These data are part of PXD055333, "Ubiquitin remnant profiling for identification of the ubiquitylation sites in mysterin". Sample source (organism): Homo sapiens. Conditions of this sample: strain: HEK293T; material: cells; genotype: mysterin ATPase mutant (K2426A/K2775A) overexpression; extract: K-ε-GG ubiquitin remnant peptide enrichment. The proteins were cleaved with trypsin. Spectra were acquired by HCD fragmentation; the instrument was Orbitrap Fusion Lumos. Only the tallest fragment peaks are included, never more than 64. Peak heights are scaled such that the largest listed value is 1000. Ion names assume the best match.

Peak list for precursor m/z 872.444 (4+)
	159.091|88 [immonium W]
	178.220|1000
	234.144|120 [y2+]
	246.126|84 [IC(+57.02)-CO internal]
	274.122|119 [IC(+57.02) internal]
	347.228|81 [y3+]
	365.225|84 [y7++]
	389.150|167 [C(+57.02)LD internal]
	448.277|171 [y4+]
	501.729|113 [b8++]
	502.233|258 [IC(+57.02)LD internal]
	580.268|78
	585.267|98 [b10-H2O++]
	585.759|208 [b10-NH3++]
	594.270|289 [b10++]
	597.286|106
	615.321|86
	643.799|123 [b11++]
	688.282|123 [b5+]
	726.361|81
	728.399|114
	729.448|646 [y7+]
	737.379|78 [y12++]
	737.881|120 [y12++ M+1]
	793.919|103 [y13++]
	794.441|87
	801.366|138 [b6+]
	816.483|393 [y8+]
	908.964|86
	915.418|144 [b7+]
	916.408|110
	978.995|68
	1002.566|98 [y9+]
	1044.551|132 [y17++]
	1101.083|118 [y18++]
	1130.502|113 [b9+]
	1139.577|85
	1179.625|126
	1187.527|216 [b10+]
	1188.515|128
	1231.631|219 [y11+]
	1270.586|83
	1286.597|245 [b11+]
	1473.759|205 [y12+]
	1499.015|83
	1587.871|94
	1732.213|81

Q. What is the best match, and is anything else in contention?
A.
- IYHC(+57.02)NINSQGVIC(+57.02)LDILK(+114.04)DNWSPALTISK 0.99

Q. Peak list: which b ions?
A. b5, b6, b7, b8, b9, b10 and b11.